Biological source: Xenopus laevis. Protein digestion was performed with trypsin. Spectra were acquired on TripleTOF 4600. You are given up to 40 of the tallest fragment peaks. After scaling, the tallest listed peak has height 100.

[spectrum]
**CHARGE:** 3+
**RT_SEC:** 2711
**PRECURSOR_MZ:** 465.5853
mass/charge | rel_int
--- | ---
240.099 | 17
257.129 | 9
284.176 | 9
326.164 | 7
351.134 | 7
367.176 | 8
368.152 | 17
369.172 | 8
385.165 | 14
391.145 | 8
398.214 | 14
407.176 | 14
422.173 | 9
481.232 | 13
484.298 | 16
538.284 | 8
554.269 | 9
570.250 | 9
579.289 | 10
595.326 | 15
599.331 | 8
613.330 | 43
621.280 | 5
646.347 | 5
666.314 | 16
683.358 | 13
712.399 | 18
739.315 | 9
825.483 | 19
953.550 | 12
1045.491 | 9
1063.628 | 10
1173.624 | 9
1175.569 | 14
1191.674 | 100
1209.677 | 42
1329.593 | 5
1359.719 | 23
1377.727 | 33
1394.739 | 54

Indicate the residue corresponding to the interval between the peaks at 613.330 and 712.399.
They sit 99.069 apart, and that matches valine (V) (residue mass 99.068).

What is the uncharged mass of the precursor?
The neutral mass is 1393.734 Da, from (m/z − 1.00728) × 3.

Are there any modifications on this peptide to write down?
No, nothing to report.

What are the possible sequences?
GQQQQLVESLHK 99%

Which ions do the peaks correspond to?
y2	284.176
y4	484.298
y5-H2O	595.326
y5	613.330
b6-NH3	666.314
b6	683.358
y6	712.399
y7	825.483
y8	953.550
y10-H2O	1191.674
y10	1209.677

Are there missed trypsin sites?
No site was missed.

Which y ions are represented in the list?
y2, y4, y5, y6, y7, y8 and y10.